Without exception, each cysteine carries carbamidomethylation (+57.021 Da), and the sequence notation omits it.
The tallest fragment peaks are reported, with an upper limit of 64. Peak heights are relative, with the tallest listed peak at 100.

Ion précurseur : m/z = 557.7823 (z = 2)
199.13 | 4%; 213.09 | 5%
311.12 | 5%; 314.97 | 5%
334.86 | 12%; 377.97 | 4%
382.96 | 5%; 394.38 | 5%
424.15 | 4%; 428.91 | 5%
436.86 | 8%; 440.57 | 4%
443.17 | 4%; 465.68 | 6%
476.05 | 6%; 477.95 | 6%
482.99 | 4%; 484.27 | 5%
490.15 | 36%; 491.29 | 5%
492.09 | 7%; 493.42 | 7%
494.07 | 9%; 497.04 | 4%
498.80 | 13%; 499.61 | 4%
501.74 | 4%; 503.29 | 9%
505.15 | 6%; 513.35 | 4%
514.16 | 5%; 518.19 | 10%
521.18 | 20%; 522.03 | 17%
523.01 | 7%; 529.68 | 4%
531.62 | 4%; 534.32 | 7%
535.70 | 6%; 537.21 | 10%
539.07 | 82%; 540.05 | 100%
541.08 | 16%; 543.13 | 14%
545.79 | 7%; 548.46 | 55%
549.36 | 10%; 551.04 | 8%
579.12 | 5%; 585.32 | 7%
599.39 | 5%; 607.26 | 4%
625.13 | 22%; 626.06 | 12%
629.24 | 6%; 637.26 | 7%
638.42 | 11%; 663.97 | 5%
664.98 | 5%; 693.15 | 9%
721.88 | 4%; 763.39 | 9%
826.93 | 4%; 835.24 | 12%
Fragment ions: y4 (490.15) | y5 (637.26) | b4 (477.95) | b5 (625.13) | b7 (835.24) | b5-H2O (607.26) | p-H2O^2+ (548.46) | y4 iso1 (491.29)
Interpretation: NTYVFPLNF
Conf.: fairly high, 90%
Other candidates: n/a
Elemental formula: C55H75N11O14 | Share of listed intensity explained: 20% | Bonds covered: 3 of 8 | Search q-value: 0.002 | Protein: Lipoxygenase (KP509_07G087700, A0A8T2UK21) | Specificity: one end was not made by the enzyme | Order not fixed by the main ion series: N1-V4, P6-L7, N8-F9

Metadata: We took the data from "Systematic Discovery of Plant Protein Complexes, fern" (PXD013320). Sample source (organism): Ceratopteris richardii. Experimental condition: run type: fraction series; material: frond extract; extract: native extract, size exclusion chromatography. The sample was digested using trypsin. Tandem mass spectra were obtained on Orbitrap Fusion. Fragment tolerance: 0.5 m/z.